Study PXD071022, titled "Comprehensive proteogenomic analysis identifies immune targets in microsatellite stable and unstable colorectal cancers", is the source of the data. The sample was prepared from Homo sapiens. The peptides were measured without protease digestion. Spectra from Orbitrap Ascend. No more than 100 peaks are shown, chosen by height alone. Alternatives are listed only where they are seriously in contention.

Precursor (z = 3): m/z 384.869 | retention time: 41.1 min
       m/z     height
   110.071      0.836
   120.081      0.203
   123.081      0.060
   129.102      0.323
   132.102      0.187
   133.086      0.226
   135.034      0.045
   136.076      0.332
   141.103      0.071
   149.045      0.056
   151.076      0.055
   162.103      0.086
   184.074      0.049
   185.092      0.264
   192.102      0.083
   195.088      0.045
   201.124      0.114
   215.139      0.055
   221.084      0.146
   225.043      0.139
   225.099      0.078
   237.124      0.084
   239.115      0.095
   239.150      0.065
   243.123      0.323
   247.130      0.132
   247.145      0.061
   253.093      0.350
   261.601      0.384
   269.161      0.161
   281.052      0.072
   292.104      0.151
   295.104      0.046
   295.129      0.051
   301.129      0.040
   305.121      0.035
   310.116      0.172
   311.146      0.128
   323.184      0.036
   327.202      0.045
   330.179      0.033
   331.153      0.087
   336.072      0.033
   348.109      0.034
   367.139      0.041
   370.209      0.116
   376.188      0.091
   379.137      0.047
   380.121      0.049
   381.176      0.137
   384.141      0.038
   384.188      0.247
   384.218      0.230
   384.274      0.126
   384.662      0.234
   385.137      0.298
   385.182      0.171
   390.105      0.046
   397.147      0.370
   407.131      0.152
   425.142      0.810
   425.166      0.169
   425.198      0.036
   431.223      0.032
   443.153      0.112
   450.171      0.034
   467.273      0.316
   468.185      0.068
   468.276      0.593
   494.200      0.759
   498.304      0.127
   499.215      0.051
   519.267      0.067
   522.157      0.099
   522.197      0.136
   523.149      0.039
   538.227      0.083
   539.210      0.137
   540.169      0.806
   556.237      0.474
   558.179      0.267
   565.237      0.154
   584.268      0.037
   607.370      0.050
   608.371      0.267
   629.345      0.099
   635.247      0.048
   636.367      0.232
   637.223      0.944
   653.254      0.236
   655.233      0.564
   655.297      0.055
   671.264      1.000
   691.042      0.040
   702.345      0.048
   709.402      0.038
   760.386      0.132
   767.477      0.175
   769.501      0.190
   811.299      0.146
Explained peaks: y1 +L = 132.102; y2 +H = 269.161; y3 +T = 370.209; y4 +K = 498.304; y5 +M = 629.345; y6 +M = 760.386; y7++ +T = 431.223; b5 = 655.297; b3-NH3 = 376.188; immonium H = 110.071; immonium Y = 136.076
Rank 1: KYTMMKTHL (prob. 0.90)
Modified residues: none
Molecular formula: C51H85N13O13S2
Monoisotopic mass: 1151.5831 Da
Explained intensity: 12%
Bond coverage: 7 of 8
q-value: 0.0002
Protein match: Interleukin-1 receptor-associated kinase-like 2 (IRAK2, O43187)
Position in protein: 366-374
Species: Homo sapiens